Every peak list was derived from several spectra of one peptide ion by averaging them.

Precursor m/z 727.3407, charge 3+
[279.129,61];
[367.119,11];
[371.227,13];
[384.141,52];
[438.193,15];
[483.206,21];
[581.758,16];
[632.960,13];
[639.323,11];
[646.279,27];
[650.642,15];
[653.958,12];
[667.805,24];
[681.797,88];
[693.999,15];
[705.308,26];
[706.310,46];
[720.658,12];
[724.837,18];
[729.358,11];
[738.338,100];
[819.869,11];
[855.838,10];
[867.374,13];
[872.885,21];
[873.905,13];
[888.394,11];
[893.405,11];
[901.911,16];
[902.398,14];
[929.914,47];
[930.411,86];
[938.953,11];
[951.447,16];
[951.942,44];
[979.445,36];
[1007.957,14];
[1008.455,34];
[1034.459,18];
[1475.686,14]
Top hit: SVEMHHEALQEALPGDNVGF 0.90
Calculated monoisotopic mass: 2179.0004 Da; Explained intensity: 54%; Protein match: Elongation factor 1-alpha (EF1A, Q41803); Taxon: Zea mays; Residues the ladder does not order: S1-L9, P14-D16
Fragment matches:
[279.129,61] [n/a];
[367.119,11] [n/a];
[371.227,13] [n/a];
[384.141,52] [PGDN internal];
[438.193,15] [n/a];
[483.206,21] [PGDNV internal];
[581.758,16] [b10++];
[632.960,13] [n/a];
[639.323,11] [n/a];
[646.279,27] [b11++];
[650.642,15] [n/a];
[653.958,12] [n/a];
[667.805,24] [n/a];
[681.797,88] [b12++];
[693.999,15] [n/a];
[705.308,26] [y7];
[706.310,46] [n/a];
[720.658,12] [n/a];
[724.837,18] [n/a];
[729.358,11] [n/a];
[738.338,100] [b13++];
[819.869,11] [n/a];
[855.838,10] [n/a];
[867.374,13] [n/a];
[872.885,21] [b16++];
[873.905,13] [n/a];
[888.394,11] [n/a];
[893.405,11] [n/a];
[901.911,16] [n/a];
[902.398,14] [n/a];
[929.914,47] [b17++];
[930.411,86] [b17++ iso1];
[938.953,11] [n/a];
[951.447,16] [n/a];
[951.942,44] [n/a];
[979.445,36] [b18++];
[1007.957,14] [b19++];
[1008.455,34] [n/a];
[1034.459,18] [b9];
[1475.686,14] [b13]

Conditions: The sample was obtained from Zea mays. The peptide ions were fragmented by CID.